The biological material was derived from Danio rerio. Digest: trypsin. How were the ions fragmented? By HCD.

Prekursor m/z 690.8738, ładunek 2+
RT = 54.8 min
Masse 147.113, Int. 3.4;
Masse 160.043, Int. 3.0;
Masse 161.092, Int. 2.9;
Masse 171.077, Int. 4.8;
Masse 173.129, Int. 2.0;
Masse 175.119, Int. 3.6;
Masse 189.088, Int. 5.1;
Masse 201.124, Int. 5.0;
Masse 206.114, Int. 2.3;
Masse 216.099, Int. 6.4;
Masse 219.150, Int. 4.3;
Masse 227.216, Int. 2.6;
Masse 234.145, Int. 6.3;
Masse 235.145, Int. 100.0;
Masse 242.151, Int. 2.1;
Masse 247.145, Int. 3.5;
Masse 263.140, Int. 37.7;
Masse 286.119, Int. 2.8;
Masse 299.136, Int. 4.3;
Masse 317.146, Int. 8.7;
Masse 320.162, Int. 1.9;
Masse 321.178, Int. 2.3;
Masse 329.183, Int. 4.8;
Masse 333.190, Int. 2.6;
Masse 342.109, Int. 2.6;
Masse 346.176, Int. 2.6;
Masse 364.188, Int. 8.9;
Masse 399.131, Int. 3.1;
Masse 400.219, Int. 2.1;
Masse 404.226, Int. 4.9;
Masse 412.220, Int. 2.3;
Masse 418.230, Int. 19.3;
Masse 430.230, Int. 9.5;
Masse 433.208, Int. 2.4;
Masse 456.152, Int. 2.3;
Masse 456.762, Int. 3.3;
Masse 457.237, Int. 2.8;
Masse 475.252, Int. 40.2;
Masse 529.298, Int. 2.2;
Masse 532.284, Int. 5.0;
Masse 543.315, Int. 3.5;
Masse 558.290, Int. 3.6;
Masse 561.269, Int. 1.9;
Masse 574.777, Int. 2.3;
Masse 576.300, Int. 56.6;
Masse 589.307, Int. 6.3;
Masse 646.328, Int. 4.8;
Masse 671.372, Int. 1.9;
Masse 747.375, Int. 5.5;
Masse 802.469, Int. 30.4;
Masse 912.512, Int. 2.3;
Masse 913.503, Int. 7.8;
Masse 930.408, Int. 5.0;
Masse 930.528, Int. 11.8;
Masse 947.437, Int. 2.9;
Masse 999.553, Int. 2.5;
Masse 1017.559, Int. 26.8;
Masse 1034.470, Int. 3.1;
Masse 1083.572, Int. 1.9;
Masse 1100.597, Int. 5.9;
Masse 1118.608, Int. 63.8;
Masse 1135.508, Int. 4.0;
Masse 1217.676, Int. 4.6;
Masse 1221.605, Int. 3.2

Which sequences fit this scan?
YVTSQLITGPSSK 0.99

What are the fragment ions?
- 235.15: a2
- 1118.61: y11
- 576.30: y6
- 475.25: y5
- 263.14: b2
- 802.47: y8
- 1017.56: y10
- 418.23: y4
- 930.53: y9
- 430.23: int(TSQL)
- 364.19: b3
- 317.15: int(TSQ)
- 913.50: y9-NH3
- 216.10: int(SQ)
- 234.15: y2
- 1100.60: y11-H2O
- 189.09: int(TS)
- 201.12: int(VT)
- 171.08: int(TS-H2O)
- 329.18: int(SQL)
- 1217.68: y12
- 299.14: int(TSQ-H2O)
- 558.29: y6-H2O
- 147.11: y1
- 456.76: y9-H2O^2+
- 161.09: int(TS-CO)
- 457.24: y5-H2O
- 346.18: b3-H2O
- 999.55: y10-H2O
- 433.21: b4-H2O
- 912.51: y9-H2O
- 321.18: y3
- 242.15: int(QL)
- 400.22: y4-H2O
- 173.13: int(VT-CO)
- 671.37: y7-H2O
- 561.27: b5-H2O